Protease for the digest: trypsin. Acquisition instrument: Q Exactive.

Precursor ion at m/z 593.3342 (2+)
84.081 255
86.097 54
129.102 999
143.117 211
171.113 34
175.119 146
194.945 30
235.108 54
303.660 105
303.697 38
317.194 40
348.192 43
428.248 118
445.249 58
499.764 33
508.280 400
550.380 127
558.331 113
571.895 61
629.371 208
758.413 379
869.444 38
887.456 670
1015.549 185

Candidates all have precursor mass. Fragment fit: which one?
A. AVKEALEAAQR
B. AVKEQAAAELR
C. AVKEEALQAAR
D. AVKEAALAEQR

C
b and y ions matched in the spectrum: 8 for A, 7 for B, 11 for C and 7 for D.

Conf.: 99%
Annotation: {"y(1)": 175.119, "y(3)": 317.194, "y(4)": 445.249, "y(5)": 558.331, "y(6)": 629.371, "y(7)": 758.413, "y(8)": 887.456, "y(9)": 1015.549, "y(9)^2+": 508.280, "b(2)": 171.113, "b(4)": 428.248, "y(8)-H2O": 869.444, "y(9)-NH3^2+": 499.764, "a(2)": 143.117, "K-NH3 immonium": 84.081, "L/I immonium": 86.097}